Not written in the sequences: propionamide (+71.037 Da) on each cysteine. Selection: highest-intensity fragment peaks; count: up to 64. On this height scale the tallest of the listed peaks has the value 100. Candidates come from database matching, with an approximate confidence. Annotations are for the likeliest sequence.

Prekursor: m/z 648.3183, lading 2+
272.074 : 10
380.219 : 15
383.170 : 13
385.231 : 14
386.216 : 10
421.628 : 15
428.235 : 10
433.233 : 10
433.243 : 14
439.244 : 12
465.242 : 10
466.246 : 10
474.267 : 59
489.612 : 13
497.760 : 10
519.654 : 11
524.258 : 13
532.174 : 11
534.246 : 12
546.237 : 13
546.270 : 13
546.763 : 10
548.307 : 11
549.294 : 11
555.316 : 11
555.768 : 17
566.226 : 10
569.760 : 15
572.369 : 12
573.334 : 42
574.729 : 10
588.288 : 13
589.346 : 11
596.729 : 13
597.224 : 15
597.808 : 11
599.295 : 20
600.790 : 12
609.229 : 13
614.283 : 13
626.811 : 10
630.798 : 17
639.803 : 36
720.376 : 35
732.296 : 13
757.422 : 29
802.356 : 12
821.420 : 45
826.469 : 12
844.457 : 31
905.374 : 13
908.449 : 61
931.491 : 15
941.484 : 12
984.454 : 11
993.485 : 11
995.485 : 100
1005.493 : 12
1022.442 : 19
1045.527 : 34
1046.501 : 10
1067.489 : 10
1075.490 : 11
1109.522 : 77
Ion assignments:
y4+ 474.267
y5+ 573.334
y6+ 720.376
y7+ 821.420
y8+ 908.449
y9+ 995.485
y10+ 1109.522
y7-CH4SO+ 757.422
y8-CH4SO+ 844.457
y9-CH4SO+ 931.491
y10-CH4SO+ 1045.527
parent-NH3++ 639.803
Sequence: SVNSSTM(ox)VAQQK (confidence 99%)
PTMs: oxidation on M7
Chemical formula: C51H90N16O21S
Theoretical neutral mass: 1294.6187 Da
Precursor mass error: +2.6 ppm
Cleavages seen: 7 of 11
Protein's organism: Homo sapiens
Observed mass: 1294.622 Da
Residues the ladder does not order: S1-V2, A9-K12

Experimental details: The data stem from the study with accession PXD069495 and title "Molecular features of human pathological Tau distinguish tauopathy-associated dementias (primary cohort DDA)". Sample species: Homo sapiens. Sample details: material: cerebral cortex; clinical group: Alzheimer disease; extract: sarkosyl-insoluble fraction. Protease for the digest: trypsin. Instrument for these spectra: timsTOF Pro.